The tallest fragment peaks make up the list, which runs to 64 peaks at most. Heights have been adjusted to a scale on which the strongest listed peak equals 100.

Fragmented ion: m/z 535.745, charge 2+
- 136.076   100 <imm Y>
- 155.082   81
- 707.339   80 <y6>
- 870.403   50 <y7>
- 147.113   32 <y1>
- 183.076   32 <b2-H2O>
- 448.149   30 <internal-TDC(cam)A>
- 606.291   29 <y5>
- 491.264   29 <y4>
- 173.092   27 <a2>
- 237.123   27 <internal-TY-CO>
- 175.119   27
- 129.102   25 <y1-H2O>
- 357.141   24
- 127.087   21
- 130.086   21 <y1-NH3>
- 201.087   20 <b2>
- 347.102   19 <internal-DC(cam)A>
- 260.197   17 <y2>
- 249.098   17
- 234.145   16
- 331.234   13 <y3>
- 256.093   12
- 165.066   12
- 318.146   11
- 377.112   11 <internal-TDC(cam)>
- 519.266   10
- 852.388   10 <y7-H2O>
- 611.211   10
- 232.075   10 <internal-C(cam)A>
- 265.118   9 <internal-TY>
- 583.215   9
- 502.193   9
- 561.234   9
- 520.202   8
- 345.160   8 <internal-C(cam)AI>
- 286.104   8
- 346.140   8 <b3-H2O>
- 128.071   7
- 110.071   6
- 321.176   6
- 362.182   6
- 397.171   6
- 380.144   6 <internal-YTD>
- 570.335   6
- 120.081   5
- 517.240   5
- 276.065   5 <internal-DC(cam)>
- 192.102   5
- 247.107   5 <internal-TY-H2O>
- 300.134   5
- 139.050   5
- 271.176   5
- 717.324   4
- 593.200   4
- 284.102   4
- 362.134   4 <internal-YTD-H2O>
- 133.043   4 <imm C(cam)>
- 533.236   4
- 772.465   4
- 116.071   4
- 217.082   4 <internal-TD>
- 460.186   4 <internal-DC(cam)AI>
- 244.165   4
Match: (ac)-GTYTDC(cam)AIK
Estimated confidence: firm, 99%
Modifications: acetylation on the N-terminus and carbamidomethylation on C6
Explained intensity: 63%
Backbone bonds with an ion: 7 of 8
Protein: Collagen alpha-1(VI) chain (COL6A1, P12109)
Location: 126-134
Order not shown by the fragments: G1-T2

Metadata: In terms of species, the sample is from Homo sapiens. The sample: clinical group: histologically normal; time: adult; material: prostate; extract: SDS-PAGE gel protein fractionation; method: gel fractionation, LTQ Orbitrap Elite; fraction: 06. Peptides were generated by digestion with trypsin. Fragmentation technique: HCD.